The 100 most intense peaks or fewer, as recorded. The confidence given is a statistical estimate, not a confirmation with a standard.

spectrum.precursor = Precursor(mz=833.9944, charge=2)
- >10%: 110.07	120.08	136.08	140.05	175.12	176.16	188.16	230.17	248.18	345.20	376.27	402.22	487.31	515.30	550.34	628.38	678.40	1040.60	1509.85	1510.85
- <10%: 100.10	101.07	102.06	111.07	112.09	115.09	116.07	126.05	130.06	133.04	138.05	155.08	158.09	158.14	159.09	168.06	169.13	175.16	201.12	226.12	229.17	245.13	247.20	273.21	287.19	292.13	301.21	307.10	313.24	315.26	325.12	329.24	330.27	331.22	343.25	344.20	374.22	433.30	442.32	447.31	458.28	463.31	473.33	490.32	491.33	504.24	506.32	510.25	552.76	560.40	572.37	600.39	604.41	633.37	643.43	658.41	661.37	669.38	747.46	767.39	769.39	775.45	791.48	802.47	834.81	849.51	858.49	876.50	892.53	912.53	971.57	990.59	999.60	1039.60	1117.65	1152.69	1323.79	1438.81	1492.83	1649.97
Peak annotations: {"376.27": "y1", "463.31": "y2", "550.34": "y3", "678.40": "y4", "791.48": "y5", "892.53": "y6", "1039.60": "y7", "1152.69": "y8", "345.20": "b1", "402.22": "b2", "515.30": "b3", "628.38": "b4", "775.45": "b5", "876.50": "b6", "1117.65": "b8", "661.37": "y4-NH3", "858.49": "b6-H2O", "971.57": "b7-H2O", "374.22": "a2", "487.31": "a3", "600.39": "a4", "747.46": "a5", "101.07": "Imm-Q", "120.08": "Imm-F", "230.17": "cleaved tag"}
Possible sequences:
1) (tmt)-DGIIFTIQSSK(tmt) (confidence 0.99)
PTMs: a TMT 6/10/11-plex tag on the N-terminus and a TMT 6/10/11-plex tag on K11
Elemental formula: C70[13C]8H129N15[15N]2O22
Calculated mass: 1665.9707 Da
Precursor error: +2.1 ppm
Intensity explained: 46%
Cleavages seen: 10 of 10
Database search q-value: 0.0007
From protein: Cation-dependent mannose-6-phosphate receptor (NEMVEDRAFT_v1g238307, A7RHI0)
Residues: 218-228
Measured neutral mass: 1665.974 Da

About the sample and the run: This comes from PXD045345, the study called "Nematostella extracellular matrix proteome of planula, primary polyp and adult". The sample material stems from Nematostella vectensis. Conditions of this sample: material: decellularized mesoglea (extracellular matrix). The enzyme used for digestion was trypsin. The measurements were made on Q Exactive.